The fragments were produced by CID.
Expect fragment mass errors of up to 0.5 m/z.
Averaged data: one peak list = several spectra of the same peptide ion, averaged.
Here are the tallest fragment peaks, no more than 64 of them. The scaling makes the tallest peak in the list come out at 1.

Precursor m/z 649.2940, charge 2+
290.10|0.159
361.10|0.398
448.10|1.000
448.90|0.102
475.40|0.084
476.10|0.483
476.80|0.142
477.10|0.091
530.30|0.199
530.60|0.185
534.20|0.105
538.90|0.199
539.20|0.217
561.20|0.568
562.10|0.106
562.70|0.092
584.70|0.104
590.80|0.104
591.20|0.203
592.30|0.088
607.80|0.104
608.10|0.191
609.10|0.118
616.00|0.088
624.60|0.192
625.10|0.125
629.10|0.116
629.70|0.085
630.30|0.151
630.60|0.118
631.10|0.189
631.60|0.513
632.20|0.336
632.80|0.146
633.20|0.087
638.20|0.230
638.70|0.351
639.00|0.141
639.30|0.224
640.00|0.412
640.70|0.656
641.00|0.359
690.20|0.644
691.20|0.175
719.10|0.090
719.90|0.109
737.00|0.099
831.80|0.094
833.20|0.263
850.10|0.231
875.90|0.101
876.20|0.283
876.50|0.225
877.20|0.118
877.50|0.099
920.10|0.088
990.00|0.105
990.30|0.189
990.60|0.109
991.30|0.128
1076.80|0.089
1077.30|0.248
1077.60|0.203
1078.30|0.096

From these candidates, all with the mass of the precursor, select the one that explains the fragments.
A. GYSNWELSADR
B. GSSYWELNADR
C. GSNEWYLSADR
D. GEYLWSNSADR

Chosen: A (GYSNWELSADR).

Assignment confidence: very strong
Assigned peaks:
| m/z | ion |
|---|---|
| 290.10 | y2 |
| 361.10 | y3 |
| 448.10 | y4 |
| 561.20 | y5 |
| 690.20 | y6 |
| 876.20 | y7 |
| 990.30 | y8 |
| 1077.30 | y9 |
| 539.20 | y9++ |
| 608.10 | b5 |
| 737.00 | b6 |
| 850.10 | b7 |
| 591.20 | b5-NH3 |
| 719.10 | b6-H2O |
| 833.20 | b7-NH3 |
| 640.00 | p-H2O++ |
| 562.10 | y5 M+1 |
| 592.30 | b5-NH3 M+1 |
| 691.20 | y6 M+1 |